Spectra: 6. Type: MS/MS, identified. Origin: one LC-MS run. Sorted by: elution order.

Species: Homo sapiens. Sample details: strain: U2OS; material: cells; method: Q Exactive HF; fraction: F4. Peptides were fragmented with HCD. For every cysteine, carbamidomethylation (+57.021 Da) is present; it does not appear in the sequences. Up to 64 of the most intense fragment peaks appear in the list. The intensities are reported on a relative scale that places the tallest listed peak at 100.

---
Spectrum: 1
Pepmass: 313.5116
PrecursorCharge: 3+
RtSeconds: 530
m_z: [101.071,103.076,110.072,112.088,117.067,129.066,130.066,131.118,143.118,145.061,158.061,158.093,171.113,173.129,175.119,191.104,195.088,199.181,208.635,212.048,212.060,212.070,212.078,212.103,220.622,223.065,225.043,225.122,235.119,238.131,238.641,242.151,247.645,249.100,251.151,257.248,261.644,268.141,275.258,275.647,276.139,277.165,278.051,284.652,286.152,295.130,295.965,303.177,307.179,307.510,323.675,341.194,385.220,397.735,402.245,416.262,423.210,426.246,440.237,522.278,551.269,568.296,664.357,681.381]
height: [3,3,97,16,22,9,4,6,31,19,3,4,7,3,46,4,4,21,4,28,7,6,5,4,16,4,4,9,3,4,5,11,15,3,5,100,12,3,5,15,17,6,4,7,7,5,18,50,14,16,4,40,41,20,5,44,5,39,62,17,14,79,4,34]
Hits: {"SGLIQHQR": "very strong, 99%"}
Explained intensity: 59%
Order taken from the database: none
Ion assignments: 101.071 -> immonium Q; 110.072 -> immonium H; 112.088 -> immonium R-NH3; 117.067 -> a2; 143.118 -> internal GL-CO; 145.061 -> b2; 158.093 -> y1-NH3; 171.113 -> internal GL; 175.119 -> y1; 220.622 -> y3 2+; 242.151 -> internal IQ; 276.139 -> y4-NH3 2+; 284.652 -> y4 2+; 286.152 -> y2-NH3; 303.177 -> y2; 307.510 -> p-H2O 3+; 341.194 -> y5 2+; 397.735 -> y6 2+; 423.210 -> y3-NH3; 426.246 -> y7 2+; 440.237 -> y3; 551.269 -> y4-NH3; 568.296 -> y4; 664.357 -> y5-NH3; 681.381 -> y5

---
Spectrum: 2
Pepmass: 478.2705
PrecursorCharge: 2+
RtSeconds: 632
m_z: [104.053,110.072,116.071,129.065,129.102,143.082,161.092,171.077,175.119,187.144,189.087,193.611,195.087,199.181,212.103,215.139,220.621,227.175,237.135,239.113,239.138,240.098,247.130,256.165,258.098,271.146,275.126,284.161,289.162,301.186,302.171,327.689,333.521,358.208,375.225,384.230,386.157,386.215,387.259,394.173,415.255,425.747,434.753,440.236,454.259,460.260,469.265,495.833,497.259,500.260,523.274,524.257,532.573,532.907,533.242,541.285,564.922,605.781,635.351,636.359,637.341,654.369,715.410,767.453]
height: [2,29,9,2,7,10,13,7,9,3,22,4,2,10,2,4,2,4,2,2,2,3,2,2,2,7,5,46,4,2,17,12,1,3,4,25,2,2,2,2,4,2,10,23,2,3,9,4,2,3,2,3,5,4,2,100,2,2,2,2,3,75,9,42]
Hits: {"STLITHQR": "very strong, 99%"}
Explained intensity: 82%
Order taken from the database: H6-Q7
Ion assignments: 110.072 -> immonium H; 161.092 -> a2; 171.077 -> b2-H2O; 175.119 -> y1; 187.144 -> internal TL-CO; 189.087 -> b2; 199.181 -> internal LI-CO; 215.139 -> internal TL; 227.175 -> internal LI; 239.113 -> internal TH; 271.146 -> y4 2+; 284.161 -> b3-H2O; 302.171 -> b3; 327.689 -> y5 2+; 375.225 -> y6-H2O 2+; 384.230 -> y6 2+; 387.259 -> a4; 415.255 -> b4; 425.747 -> y7-H2O 2+; 434.753 -> y7 2+; 440.236 -> y3; 469.265 -> p-H2O 2+; 523.274 -> y4-H2O; 524.257 -> y4-NH3; 541.285 -> y4; 635.351 -> b6-H2O; 636.359 -> y5-H2O; 637.341 -> y5-NH3; 654.369 -> y5; 767.453 -> y6

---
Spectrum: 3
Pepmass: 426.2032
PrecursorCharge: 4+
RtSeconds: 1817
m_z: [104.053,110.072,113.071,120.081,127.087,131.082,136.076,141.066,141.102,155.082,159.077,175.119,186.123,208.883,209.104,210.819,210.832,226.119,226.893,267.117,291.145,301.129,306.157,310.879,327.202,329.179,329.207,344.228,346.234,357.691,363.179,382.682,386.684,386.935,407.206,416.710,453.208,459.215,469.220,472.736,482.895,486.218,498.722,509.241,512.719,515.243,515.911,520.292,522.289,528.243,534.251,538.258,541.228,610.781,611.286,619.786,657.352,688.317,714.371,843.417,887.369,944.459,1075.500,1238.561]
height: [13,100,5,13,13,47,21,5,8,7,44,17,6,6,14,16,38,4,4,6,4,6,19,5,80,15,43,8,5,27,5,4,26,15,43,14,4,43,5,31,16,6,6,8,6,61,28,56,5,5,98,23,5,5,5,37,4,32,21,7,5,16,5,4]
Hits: {"TGPAHYMTEGHLTMR": "very strong, 99%"}
Explained intensity: 73%
Organism: Homo sapiens
Order taken from the database: none
Ion assignments: 104.053 -> immonium M; 110.072 -> immonium H; 127.087 -> internal GP-CO; 131.082 -> a2; 136.076 -> immonium Y; 141.066 -> b2-H2O; 155.082 -> internal GP; 159.077 -> b2; 175.119 -> y1; 209.104 -> internal AH; 226.119 -> internal GPA; 301.129 -> internal HY; 306.157 -> y2; 329.179 -> y5 2+; 357.691 -> y6 2+; 363.179 -> internal GPAH; 386.684 -> y13 4+; 386.935 -> y13 4+ isotope; 407.206 -> y3; 459.215 -> y11 3+; 469.220 -> internal PAHY; 472.736 -> y8 2+; 482.895 -> y12 3+; 515.243 -> y13 3+; 520.292 -> y4; 534.251 -> y14 3+; 538.258 -> y9 2+; 610.781 -> y10-H2O 2+; 611.286 -> y10-H2O 2+ isotope; 619.786 -> y10 2+; 657.352 -> y5; 688.317 -> y11 2+; 714.371 -> y6; 843.417 -> y7; 944.459 -> y8; 1075.500 -> y9; 1238.561 -> y10

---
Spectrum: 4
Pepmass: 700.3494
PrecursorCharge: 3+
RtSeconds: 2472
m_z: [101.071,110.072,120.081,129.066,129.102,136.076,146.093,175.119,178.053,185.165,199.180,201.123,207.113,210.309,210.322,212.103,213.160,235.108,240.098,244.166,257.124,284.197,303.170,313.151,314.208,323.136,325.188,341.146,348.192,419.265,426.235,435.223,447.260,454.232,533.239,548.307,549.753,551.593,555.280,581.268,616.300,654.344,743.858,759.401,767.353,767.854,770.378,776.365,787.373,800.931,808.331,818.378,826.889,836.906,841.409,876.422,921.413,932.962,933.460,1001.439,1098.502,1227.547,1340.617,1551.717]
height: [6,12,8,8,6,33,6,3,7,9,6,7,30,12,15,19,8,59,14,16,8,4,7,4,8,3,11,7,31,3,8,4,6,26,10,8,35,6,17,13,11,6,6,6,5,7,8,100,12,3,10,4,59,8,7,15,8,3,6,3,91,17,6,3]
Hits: {"YAIVTPNIEPCASQSSHPK": "very strong, 99%"}
Explained intensity: 78%
Organism: Homo sapiens
Order taken from the database: Y1-A2, P6-N7, S13-Q14, S15-H17, P18-K19
Ion assignments: 101.071 -> immonium Q; 110.072 -> immonium H; 129.102 -> y1-H2O; 136.076 -> immonium Y; 185.165 -> internal IV-CO; 201.123 -> internal VT; 207.113 -> a2; 212.103 -> internal PN; 213.160 -> internal IV; 235.108 -> b2; 244.166 -> y2; 284.197 -> internal AIV; 313.151 -> internal TPN; 314.208 -> internal IVT; 325.188 -> internal PNI; 348.192 -> b3; 419.265 -> a4; 426.235 -> internal TPNI; 447.260 -> b4; 454.232 -> internal PNIE; 548.307 -> b5; 549.753 -> y10 2+; 555.280 -> y5; 759.401 -> b7; 767.353 -> y14-H2O 2+; 767.854 -> y14-NH3 2+; 770.378 -> y7; 776.365 -> y14 2+; 818.378 -> y15-NH3 2+; 826.889 -> y15 2+; 841.409 -> y8; 876.422 -> y16 2+; 932.962 -> y17 2+; 933.460 -> y17 2+ isotope; 1001.439 -> y9; 1098.502 -> y10; 1227.547 -> y11; 1340.617 -> y12; 1551.717 -> y14

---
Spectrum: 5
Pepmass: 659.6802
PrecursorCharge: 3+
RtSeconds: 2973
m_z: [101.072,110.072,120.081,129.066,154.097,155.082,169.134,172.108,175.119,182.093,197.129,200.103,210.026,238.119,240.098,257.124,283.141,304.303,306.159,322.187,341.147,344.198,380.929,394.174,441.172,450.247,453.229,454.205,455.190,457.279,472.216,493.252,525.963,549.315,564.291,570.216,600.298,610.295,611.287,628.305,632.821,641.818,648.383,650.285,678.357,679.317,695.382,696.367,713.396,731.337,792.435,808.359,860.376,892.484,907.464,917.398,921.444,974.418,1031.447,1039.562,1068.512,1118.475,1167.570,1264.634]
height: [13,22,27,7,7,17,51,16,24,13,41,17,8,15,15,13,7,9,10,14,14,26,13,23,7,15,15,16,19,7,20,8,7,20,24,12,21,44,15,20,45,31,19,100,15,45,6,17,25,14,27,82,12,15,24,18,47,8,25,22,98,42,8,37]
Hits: {"[+43.0058]-GSQRIKPVFIEDANFGR": "very strong, 99%"}
Explained intensity: 35%
Organism: Homo sapiens
Order taken from the database: G1-K6, N14-G16
Ion assignments: 101.072 -> immonium Q; 120.081 -> immonium F; 175.119 -> y1; 344.198 -> internal PVF; 457.279 -> internal PVFI; 493.252 -> y4; 564.291 -> y5; 632.821 -> y11 2+; 679.317 -> y6; 808.359 -> y7; 921.444 -> y8; 1039.562 -> b9-NH3; 1068.512 -> y9; 1167.570 -> y10; 1264.634 -> y11

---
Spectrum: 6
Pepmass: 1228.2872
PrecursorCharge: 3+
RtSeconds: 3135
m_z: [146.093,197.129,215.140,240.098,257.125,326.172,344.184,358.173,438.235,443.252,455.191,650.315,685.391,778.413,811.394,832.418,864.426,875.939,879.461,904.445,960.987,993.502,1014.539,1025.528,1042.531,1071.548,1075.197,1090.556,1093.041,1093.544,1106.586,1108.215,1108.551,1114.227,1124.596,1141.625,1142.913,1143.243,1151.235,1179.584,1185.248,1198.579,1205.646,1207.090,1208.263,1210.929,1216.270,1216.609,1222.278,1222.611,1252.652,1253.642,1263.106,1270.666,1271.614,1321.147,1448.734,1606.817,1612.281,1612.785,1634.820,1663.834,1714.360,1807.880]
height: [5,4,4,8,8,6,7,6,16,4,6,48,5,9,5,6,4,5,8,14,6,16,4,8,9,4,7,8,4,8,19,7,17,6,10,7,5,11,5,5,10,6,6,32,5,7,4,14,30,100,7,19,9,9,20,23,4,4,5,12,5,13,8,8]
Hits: {"[+42.0106]-TEAKITEVKVEPMTYLGSSQNEVLNTKPDYQK": "strong, 90%", "TEAK[+42.0106]ITEVKVEPMTYLGSSQNEVLNTKPDYQK": "very weak, 5%"}
Explained intensity: 63%
Organism: Homo sapiens
Order taken from the database: T1-K9, P12-M13, S19-Q20, N21-E22, P28-D29, Y30-K32
Ion assignments (best match): 197.129 -> internal IT-H2O; 215.140 -> internal IT; 326.172 -> internal VEP; 344.184 -> internal ITE; 438.235 -> y3; 443.252 -> internal ITEV; 650.315 -> y5; 778.413 -> y6; 832.418 -> y14 2+; 875.939 -> y15 2+; 879.461 -> y7; 904.445 -> y16 2+; 960.987 -> y17 2+; 993.502 -> y8; 1042.531 -> y18 2+; 1093.041 -> y19 2+; 1093.544 -> y19 2+ isotope; 1106.586 -> y9; 1198.579 -> y21-NH3 2+; 1205.646 -> y10; 1207.090 -> y21 2+; 1222.278 -> p-H2O 3+; 1222.611 -> p-NH3 3+; 1263.106 -> y22-NH3 2+; 1271.614 -> y22 2+; 1321.147 -> y23 2+; 1448.734 -> y12; 1663.834 -> y14; 1807.880 -> y16